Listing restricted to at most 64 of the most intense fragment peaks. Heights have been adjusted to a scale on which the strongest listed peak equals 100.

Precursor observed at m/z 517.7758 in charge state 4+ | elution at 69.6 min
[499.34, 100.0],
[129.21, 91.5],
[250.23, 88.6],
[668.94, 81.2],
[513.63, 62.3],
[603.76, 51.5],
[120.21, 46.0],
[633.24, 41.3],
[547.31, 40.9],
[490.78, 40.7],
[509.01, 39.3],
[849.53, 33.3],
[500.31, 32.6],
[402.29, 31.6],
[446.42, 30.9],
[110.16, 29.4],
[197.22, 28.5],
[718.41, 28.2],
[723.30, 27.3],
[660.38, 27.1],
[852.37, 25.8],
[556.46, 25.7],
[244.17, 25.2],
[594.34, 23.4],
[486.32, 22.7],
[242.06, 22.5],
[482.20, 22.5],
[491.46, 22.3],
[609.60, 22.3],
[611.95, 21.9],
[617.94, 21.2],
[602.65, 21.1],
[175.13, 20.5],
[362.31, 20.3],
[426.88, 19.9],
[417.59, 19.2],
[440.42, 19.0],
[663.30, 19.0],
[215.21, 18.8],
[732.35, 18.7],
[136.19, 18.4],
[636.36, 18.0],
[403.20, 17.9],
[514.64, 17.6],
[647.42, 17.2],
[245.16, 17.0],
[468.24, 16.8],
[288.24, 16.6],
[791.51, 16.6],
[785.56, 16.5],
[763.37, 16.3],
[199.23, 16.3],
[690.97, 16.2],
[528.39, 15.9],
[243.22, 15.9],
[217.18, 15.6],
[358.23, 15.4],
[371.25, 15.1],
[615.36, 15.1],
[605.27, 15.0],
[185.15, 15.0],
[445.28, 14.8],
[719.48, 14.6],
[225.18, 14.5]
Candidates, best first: {"KIEDFVNELKESHPNLR": "firm"}
Mods: none
Bond coverage: 15 of 16
Organism: Salmonella phage
Residues the ladder does not order: K1-I2
Fragment matches: 499.34 = y4, 250.23 = y4++, 668.94 = y11++, 513.63 = precursor-H2O++++, 120.21 = imm F, 633.24 = b5, 547.31 = y9++, 490.78 = y8++, 849.53 = y14++, 500.31 = y4 M+1, 402.29 = y3, 446.42 = y11+++, 110.16 = imm H, 718.41 = y12++, 723.30 = y6, 852.37 = y7, 486.32 = b4, 242.06 = b2, 611.95 = y10++, 175.13 = y1, 362.31 = y6++, 426.88 = y7++, 732.35 = b6, 636.36 = y5, 468.24 = b4-H2O, 288.24 = y2, 785.56 = b13++, 371.25 = b3, 615.36 = b5-H2O, 225.18 = b2-NH3

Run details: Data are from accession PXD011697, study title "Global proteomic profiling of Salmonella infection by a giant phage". The sample derives from Salmonella phage SPN3US. Recorded for this sample: material: cells; medium: M9CA medium with glucose. Proteins were proteolysed with trypsin. Measured on Orbitrap Fusion Lumos. Fragment m/z values are accurate only to about 0.5.